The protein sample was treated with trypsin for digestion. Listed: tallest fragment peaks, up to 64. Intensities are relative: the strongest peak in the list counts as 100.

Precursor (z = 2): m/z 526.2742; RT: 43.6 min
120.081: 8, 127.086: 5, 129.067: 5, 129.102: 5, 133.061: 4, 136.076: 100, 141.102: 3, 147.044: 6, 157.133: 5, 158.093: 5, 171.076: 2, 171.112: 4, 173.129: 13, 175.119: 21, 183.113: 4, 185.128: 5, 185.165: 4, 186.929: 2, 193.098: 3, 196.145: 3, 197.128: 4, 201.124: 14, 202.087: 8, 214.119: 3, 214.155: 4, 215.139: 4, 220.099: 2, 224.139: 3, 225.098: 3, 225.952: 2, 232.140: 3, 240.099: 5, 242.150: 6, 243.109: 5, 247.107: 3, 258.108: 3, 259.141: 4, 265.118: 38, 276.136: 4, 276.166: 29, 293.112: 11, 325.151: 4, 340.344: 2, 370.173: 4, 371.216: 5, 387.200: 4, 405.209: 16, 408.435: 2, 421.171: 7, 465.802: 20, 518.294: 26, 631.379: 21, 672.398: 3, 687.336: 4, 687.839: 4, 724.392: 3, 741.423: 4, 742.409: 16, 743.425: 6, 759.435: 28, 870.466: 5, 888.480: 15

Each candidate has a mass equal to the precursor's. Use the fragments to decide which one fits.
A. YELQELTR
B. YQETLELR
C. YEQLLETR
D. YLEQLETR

The answer is C, YEQLLETR. b and y ions that find a matching peak: 6 for A, 4 for B, 9 for C and 5 for D.

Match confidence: near certain, 99%
Fragment matches:
175.119: y1 +R
276.166: y2 +T
405.209: y3 +E
518.294: y4 +L
631.379: y5 +L
759.435: y6 +Q
888.480: y7 +E
293.112: b2 +YE
421.171: b3 +Q
158.093: y1-NH3
259.141: y2-NH3
387.200: y3-H2O
741.423: y6-H2O
742.409: y6-NH3
371.216: y6-H2O²⁺
870.466: y7-H2O
265.118: a2
214.155: QL-CO internal
240.099: EQ-H2O internal
242.150: QL internal
258.108: EQ internal
136.076: imm. Y